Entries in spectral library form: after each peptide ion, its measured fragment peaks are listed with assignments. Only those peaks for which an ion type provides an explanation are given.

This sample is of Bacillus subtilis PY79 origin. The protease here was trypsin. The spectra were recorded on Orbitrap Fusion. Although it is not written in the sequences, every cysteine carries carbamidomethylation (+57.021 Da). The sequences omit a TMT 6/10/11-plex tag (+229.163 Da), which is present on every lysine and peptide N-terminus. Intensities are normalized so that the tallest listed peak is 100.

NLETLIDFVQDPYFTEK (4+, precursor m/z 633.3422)
101.0712	3	Imm-Q
120.0810	58	Imm-F
136.0760	15	Imm-Y
185.0925	3	DP-CO internal
203.1030	5	ET-CO internal
213.0875	5	DP internal
219.1496	6	FV-CO internal
221.1290	3	FT-CO internal
228.1348	5	VQ internal
229.1188	6	ID internal
230.1707	19	intact tag
231.0981	2	ET internal
233.1290	20	PY-CO internal
235.1082	17	DF-CO internal
244.0934	11	QD internal
247.1448	2	FV internal
249.1240	2	FT internal
261.1241	11	PY internal
263.1033	17	DF internal
341.1469	2	QDP internal
342.2031	3	LID internal
343.1622	9	VQD internal
344.2141	12	b1
362.1722	5	DFV internal
376.1514	5	DPY internal
376.1878	5	IDF internal
376.2767	50	y1
408.1931	4	PYF internal
429.3035	6	a2
457.2981	21	b2
487.3092	6	y2-H2O
490.2315	3	DFVQ internal
505.3199	45	y2
523.2202	3	DPYF internal
558.3467	6	a3
586.3416	56	b3
606.3679	79	y3
659.3945	9	a4
669.3788	53	b4-H2O
687.3895	100	b4
735.4258	16	y4-H2O
753.4365	50	y4
772.4782	13	a5
782.4631	25	b5-H2O
800.4735	82	b5
898.4885	6	y5-H2O
913.5578	15	b6
916.4999	14	y5
995.5418	18	y6-H2O
1010.5745	3	b7-H2O
1013.5525	53	y6
1028.5845	68	b7
1110.5701	2	y7-H2O
1128.5796	11	y7
1147.6560	3	a8
1175.6522	14	b8
1238.6282	2	y8-H2O
1239.6143	2	y8-NH3
1256.6436	3	y8
1274.7203	5	b9
1517.8080	4	b11
Match confidence: 99%

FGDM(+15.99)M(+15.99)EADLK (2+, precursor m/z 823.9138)
120.0809	12	Imm-F
230.1706	100	intact tag
349.2446	28	a1
376.2768	34	y1
377.2397	13	b1
434.2612	7	b2
489.3613	64	y2
521.2942	22	a3
549.2888	79	b3
604.3902	8	y3
632.3276	7	b4-CH4SO
675.4257	14	y4
804.4695	8	y5
887.5078	9	y6-CH4SO
1094.4694	5	b8-CH4SO
Match confidence: 99%

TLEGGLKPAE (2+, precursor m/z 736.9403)
230.1710	100	intact tag
303.2242	12	a1
316.1516	7	y3
331.2193	32	b1
416.3089	5	a2
444.3038	15	b2
528.3727	3	GLK internal
545.3520	8	a3
573.3466	27	b3
579.3708	35	b7 2+
585.3951	12	GGLK internal
630.3693	9	b4
659.3939	5	a5
663.4160	6	b9 2+
673.4104	20	y4
687.3905	33	b5
772.4796	22	a6
786.4954	3	y5
800.4753	32	b6
843.5164	5	y6
900.5402	20	y7
1029.5823	11	y8
1139.7234	4	b7-H2O
1142.6658	11	y9
Match confidence: 99%